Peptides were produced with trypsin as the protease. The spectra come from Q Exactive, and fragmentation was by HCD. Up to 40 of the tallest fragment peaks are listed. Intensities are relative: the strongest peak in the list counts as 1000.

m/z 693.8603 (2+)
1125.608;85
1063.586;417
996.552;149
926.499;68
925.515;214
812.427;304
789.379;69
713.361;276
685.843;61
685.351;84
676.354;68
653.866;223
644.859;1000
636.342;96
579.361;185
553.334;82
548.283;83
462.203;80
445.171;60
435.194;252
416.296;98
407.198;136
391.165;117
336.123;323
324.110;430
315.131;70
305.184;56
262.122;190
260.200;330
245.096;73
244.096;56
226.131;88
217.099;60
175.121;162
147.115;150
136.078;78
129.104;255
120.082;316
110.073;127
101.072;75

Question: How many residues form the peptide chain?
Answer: The peptide is 11 residues long.

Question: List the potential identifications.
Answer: FNEALVC[Carbamidomethyl]HQIR [very strong]

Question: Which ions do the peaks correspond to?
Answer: {"Imm-Q": 101.072, "Imm-H": 110.073, "Imm-F": 120.082, "y1": 175.121, "b2-NH3": 245.096, "b2": 262.122, "int NEA": 315.131, "b3": 391.165, "b4": 462.203, "precursor-NH3^2": 685.351, "y5": 713.361, "y6": 812.427, "y7": 925.515, "y8": 996.552}

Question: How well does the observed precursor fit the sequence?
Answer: With a calculated m/z of 693.8510, the error comes to +13.4 ppm.

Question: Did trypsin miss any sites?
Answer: No site was missed.

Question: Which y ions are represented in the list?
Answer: y1, y5, y6, y7 and y8.

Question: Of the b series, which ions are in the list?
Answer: b2, b3 and b4.